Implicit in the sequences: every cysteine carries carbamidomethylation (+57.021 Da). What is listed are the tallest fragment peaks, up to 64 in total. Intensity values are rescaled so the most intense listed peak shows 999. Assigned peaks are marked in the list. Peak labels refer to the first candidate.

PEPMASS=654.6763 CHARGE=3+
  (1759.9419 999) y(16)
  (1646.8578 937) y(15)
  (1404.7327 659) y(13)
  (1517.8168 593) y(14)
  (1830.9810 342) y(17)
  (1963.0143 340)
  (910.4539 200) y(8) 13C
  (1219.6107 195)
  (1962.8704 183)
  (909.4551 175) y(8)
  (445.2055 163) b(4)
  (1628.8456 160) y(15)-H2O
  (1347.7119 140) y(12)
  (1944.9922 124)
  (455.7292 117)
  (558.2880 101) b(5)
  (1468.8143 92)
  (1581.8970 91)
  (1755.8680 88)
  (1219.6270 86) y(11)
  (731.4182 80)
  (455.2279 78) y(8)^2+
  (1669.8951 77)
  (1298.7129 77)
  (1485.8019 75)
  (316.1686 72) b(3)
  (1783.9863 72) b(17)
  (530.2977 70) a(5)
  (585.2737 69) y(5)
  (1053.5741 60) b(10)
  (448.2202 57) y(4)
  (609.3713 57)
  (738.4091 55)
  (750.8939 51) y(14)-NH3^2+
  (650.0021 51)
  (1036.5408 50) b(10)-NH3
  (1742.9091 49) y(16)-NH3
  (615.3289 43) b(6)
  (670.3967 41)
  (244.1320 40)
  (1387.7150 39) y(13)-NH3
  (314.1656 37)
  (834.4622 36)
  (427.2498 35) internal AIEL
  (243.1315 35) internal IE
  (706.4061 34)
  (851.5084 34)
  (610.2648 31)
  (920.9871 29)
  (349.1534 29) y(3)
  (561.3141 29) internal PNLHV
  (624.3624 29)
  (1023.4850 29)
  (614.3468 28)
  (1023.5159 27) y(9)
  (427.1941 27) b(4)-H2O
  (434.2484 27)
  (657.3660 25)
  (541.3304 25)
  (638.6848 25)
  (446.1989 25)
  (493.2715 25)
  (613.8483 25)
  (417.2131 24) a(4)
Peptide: MAIELGKPVNPNLHVGIC - 99%
Chemical formula: C86H144N24O24S2 | Calculated mass: 1961.0227 Da | Matched intensity: 71% | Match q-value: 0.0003 | Measured neutral mass: 1961.007 Da | Peptide ends: one end was not made by the enzyme | Residues whose order the peaks leave open: P8-V9, P11-L13, G16-I17

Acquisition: Cleaved with trypsin.